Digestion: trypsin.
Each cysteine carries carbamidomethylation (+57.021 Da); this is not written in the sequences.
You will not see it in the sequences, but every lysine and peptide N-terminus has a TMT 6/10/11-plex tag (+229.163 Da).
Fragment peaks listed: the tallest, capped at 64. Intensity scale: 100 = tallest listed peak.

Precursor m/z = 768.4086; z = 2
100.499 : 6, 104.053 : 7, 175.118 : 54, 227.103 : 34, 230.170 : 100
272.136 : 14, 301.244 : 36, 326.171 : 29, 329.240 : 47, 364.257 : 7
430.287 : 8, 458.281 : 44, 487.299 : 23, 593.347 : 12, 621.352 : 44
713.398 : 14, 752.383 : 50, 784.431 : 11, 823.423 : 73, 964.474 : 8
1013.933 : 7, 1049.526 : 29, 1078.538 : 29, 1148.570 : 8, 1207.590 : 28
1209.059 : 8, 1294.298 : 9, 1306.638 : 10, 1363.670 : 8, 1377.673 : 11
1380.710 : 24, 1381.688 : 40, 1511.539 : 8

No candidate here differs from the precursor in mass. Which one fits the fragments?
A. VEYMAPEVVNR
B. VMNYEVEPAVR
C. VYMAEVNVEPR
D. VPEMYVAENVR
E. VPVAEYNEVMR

A, VEYMAPEVVNR. The counts of b and y ions that match are 13 for A, 3 for B, 5 for C, 4 for D and 3 for E.

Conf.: firm
Peak annotations: {"104.05": "imm M", "175.12": "y1", "227.10": "int. PE", "230.17": "intact tag", "272.14": "y2-NH3", "301.24": "a1", "326.17": "int. PEV", "329.24": "b1", "430.29": "a2", "458.28": "b2", "487.30": "y4", "593.35": "a3", "621.35": "b3", "713.40": "y6", "752.38": "b4", "784.43": "y7", "823.42": "b5", "1049.53": "b7", "1078.54": "y9", "1148.57": "b8", "1207.59": "y10"}